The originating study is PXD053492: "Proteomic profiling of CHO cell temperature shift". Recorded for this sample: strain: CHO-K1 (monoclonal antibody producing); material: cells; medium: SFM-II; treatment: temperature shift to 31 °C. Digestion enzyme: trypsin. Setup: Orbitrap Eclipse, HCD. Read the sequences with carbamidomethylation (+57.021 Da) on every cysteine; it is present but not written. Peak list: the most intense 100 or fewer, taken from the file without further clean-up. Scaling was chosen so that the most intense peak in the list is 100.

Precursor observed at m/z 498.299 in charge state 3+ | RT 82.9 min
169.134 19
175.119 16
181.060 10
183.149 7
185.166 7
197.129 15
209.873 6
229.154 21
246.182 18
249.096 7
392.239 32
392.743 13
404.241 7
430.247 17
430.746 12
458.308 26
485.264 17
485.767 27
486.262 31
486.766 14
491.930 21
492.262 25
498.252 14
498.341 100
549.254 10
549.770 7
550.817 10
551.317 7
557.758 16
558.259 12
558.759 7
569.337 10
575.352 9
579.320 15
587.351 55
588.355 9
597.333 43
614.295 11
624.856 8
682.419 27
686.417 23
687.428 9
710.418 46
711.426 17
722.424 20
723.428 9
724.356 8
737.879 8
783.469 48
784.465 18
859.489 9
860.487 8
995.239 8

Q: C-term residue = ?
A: That is arginine (R).

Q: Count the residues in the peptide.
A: The peptide is 13 residues long.

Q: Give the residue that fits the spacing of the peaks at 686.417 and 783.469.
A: That is a gap of 97.052, so it matches proline (P) (residue mass 97.053).

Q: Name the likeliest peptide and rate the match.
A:
- RPLETLPVEGLIR (99%)

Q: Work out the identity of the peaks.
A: 169.134 -> int. PV-CO | 175.119 -> y(1) | 197.129 -> int. PV | 392.239 -> y(7)++ | 392.743 -> y(7)++ isotope | 404.241 -> b(7)++ | 458.308 -> y(4) | 569.337 -> y(5)-H2O | 579.320 -> b(5)-H2O | 587.351 -> y(5) | 588.355 -> y(5) isotope | 597.333 -> b(5) | 682.419 -> a(6) | 686.417 -> y(6) | 710.418 -> b(6) | 711.426 -> b(6) isotope | 783.469 -> y(7)

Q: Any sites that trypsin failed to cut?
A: There are none.

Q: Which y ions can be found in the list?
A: y1, y4, y5, y6 and y7.

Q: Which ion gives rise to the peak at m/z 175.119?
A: The ion y(1) accounts for m/z 175.119: the last residue (R), charge 1+.

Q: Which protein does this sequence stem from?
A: Cytoplasmic dynein 1 heavy chain 1 (Dync1h1, A0A8C2QIZ6), residues 2815 to 2827 (shared; other genes: 2).